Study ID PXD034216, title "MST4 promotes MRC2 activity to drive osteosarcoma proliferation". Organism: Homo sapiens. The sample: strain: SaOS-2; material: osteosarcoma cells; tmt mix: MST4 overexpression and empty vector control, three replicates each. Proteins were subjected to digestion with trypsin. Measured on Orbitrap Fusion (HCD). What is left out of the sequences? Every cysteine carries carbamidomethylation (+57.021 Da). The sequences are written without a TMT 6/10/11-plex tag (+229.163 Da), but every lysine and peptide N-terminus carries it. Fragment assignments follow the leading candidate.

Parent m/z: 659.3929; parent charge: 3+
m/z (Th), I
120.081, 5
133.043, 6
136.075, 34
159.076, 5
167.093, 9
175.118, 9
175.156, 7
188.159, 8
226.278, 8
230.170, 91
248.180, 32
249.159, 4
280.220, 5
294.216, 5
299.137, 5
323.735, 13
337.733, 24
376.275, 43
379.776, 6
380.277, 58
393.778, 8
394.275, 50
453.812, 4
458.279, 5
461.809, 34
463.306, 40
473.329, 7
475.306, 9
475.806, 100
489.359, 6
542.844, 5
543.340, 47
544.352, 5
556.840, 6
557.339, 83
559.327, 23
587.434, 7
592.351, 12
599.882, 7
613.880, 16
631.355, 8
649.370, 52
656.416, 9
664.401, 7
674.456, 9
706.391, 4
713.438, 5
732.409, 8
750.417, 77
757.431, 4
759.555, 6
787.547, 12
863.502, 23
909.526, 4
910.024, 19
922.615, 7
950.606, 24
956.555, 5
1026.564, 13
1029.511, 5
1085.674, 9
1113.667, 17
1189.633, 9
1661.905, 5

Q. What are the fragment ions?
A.
b4++	475.81
tag ion	230.17
b5++	557.34
y5	750.42
y4	649.37
b3++	394.28
y1	376.28
y2	463.31
immonium Y	136.08
b4	950.61
b2++	337.73
y6	863.50
b5	1113.67
b6++	613.88
y7	1026.56
y3	592.35
b3	787.55
b2	674.46
a5	1085.67
y8	1189.63
y5-H2O	732.41
y4-H2O	631.36
b7++	664.40
a4	922.62
a3	759.56
b1++	294.22
internal TG	159.08
b9++	757.43

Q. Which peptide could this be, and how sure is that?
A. KSIYYITGESK
Confidence in the match: firm
Next best: -

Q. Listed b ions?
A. b1, b2, b3, b4, b5, b6, b7 and b9.

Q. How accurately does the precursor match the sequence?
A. Since the calculated m/z is 659.3939, the error works out to -1.5 ppm.

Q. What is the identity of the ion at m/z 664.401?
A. m/z 664.401 = b7++; the first 7 residues (KSIYYIT), charge 2+.

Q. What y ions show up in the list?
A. y1, y2, y3, y4, y5, y6, y7 and y8.